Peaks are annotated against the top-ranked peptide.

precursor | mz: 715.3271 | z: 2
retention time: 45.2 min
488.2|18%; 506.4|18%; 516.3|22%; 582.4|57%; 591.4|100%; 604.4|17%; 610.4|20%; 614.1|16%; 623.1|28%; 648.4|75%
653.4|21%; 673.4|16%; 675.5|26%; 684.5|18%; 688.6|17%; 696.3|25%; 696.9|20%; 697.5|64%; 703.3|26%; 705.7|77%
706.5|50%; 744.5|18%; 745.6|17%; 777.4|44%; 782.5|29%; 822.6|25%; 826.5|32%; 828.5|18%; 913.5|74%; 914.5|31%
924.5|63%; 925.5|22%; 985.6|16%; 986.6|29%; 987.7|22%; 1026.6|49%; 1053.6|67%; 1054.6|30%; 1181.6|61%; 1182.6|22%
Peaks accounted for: 591.4 -> y5; 648.4 -> y6; 777.4 -> y7; 924.5 -> y8; 1053.6 -> y9; 1181.6 -> y10; 506.4 -> b4; 653.4 -> b5; 782.5 -> b6; 488.2 -> b4-H2O; 925.5 -> y8 isotope; 1054.6 -> y9 isotope; 1182.6 -> y10 isotope
Proposed peptide: TFQEFEGSLDEK
Confidence in the match: very high, 99%
Mods: none | Chemical formula: C63H92N14O24 | Precursor mass error: -0.9 ppm | Explained intensity: 41% | Bond coverage: 6 of 11 | Measured neutral mass: 1428.640 Da | Residues the ladder does not order: T1-F2, S8-K12

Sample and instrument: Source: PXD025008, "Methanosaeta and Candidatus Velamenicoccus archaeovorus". Sample conditions: run type: fraction series; organism: Methanosaeta and Candidatus Velamenicoccus archaeovorus (enrichment culture); material: cells; medium: methanogenic medium with limonene as carbon source; fraction: gel slice 10. Protease for the digest: trypsin. Precursors were fragmented using CID; instrument: LTQ Orbitrap Velos. Fragment m/z values are accurate only to about 0.5.